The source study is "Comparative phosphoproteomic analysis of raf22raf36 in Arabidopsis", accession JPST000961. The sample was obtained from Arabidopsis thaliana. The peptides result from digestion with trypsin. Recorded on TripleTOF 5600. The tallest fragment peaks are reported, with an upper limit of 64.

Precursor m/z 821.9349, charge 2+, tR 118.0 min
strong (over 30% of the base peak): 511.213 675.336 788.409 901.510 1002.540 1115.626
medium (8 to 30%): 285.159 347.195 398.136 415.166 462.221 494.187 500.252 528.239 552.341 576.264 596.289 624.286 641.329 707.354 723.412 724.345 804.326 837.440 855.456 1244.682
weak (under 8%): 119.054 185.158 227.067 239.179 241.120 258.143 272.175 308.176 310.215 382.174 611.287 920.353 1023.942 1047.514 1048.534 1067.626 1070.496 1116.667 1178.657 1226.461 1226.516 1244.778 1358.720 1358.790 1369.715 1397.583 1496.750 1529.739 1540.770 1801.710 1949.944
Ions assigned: 347.195 is y3, 462.221 is y4, 576.264 is y5, 675.336 is y6, 788.409 is y7, 901.510 is y8, 1002.540 is y9, 1115.626 is y10, 1244.682 is y11, 1358.720 is y12, 285.159 is b3, 528.239 is b5, 641.329 is b6, 855.456 is b8, 1067.626 is b10, 1496.750 is b14, 258.143 is y2-18, 382.174 is b4-17, 511.213 is b5-17, 837.440 is b8-18, 500.252 is a5
Putative peptide: IGNNEITILVNDAEK, confident
Mods: none | Elemental formula: C70H119N19O26 | Calculated monoisotopic mass: 1641.8574 Da | Error: -1.3 ppm | Intensity explained: 70% | Cleavages seen: 11 of 14